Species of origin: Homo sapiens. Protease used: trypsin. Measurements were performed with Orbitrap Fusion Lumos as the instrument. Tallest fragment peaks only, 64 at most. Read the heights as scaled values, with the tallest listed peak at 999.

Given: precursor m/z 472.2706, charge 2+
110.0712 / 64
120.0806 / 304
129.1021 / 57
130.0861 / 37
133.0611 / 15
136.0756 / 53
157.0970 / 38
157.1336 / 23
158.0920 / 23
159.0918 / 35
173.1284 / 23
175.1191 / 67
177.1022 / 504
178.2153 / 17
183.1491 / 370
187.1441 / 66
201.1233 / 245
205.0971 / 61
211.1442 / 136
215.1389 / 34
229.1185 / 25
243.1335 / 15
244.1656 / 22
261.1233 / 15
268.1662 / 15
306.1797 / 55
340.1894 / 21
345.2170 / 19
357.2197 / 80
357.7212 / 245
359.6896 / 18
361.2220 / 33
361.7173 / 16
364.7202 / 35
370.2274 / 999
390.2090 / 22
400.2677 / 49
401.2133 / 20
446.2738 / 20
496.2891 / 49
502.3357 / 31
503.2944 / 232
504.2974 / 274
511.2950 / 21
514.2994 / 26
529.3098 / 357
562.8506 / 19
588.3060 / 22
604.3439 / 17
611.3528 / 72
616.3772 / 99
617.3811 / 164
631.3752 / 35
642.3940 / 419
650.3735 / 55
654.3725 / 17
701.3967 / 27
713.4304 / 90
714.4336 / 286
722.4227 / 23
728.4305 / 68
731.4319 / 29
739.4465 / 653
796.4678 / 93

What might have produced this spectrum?
FGKPELPR (very high)

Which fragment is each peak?
120.0806  Imm-F
158.0920  y1-NH3
175.1191  y1
177.1022  a2
183.1491  int. LP-CO
205.0971  b2
211.1442  int. LP
215.1389  int. EL-CO
243.1335  int. EL
306.1797  y5(2+)
340.1894  int. PEL
361.2220  y6-H2O(2+)
361.7173  y6-NH3(2+)
370.2274  y6(2+)
496.2891  y4-H2O
514.2994  y4
611.3528  y5
722.4227  y6-NH3
739.4465  y6
796.4678  y7

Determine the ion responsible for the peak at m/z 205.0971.
m/z 205.0971 is assigned as b2, that is, the first 2 residues (FG), charge 1+.

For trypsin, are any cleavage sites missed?
It has none.

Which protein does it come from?
Cyclin-G-associated kinase (GAK, O14976), residues 749 to 756.